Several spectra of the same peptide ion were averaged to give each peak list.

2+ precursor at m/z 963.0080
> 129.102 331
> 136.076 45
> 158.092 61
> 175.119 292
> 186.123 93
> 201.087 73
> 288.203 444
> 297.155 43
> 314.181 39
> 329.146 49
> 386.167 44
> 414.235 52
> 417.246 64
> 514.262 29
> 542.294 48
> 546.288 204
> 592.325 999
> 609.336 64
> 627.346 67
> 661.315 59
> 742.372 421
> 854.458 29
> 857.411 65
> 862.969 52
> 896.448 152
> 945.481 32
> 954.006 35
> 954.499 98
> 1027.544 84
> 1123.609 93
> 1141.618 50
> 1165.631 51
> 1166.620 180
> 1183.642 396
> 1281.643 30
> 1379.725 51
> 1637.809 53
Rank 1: AEQGKLDPVIGRDEEIR [99%]
Modifications: none
Monoisotopic mass: 1924.0014 Da
Bonds covered: 11 of 16
Protein: Chaperone protein ClpB (clpB, P63284)
Species: Escherichia coli
Labelled peaks:
- 175.119: y1+
- 288.203: y2+
- 417.246: y3+
- 546.288: y4+
- 661.315: y5+
- 1183.642: y10+
- 592.325: y10++
- 862.969: y15++
- 201.087: b2+
- 329.146: b3+
- 386.167: b4+
- 514.262: b5+
- 627.346: b6+
- 742.372: b7+
- 1379.725: b13+
- 1637.809: b15+
- 158.092: y1-NH3+
- 857.411: y7-NH3+
- 1165.631: y10-H2O+
- 1166.620: y10-NH3+
- 1281.643: y11-NH3+
- 854.458: y15-NH3++
- 609.336: b6-H2O+
- 954.006: parent-H2O++
- 954.499: parent-NH3++
- 186.123: internal GK
- 314.181: internal QGK
- 414.235: internal GKLD

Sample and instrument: The biological source of the sample is Escherichia coli. Fragmented using HCD.